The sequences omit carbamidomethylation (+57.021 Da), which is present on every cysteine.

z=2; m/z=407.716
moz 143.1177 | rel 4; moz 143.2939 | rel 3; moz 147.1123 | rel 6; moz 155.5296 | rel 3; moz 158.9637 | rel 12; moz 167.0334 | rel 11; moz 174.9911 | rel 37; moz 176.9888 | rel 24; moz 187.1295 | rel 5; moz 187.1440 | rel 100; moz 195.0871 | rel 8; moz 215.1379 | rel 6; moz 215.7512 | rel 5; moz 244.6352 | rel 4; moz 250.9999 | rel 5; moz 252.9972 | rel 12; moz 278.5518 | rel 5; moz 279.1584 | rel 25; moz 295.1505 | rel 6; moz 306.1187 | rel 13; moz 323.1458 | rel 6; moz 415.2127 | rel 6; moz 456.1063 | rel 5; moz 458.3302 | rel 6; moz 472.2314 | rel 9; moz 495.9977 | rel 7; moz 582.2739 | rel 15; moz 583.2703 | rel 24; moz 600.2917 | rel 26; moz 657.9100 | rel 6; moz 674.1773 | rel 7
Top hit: TLQGHMK
Chance of being right: 98%
Other possibilities: none in contention
Chemical formula: C34H59N11O10S | Cleavages seen: 4 of 6 | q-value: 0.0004 | Protein's organism: Bdellovibrio bacteriovorus | Measured neutral mass: 813.417 Da
Peak annotations: y1 (147.1123), y3 (415.2127), y4 (472.2314), y5 (600.2917), b2 (215.1379), a2 (187.1440), GH internal (195.0871), QGH internal (323.1458)

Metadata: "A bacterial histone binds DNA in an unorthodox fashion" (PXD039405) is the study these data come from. The sample: organism: Bdellovibrio bacteriovorus; material: cells; extract: whole cell extract; method: Q Exactive, HCD, 120 min gradient. The digesting enzyme was trypsin. These are HCD spectra.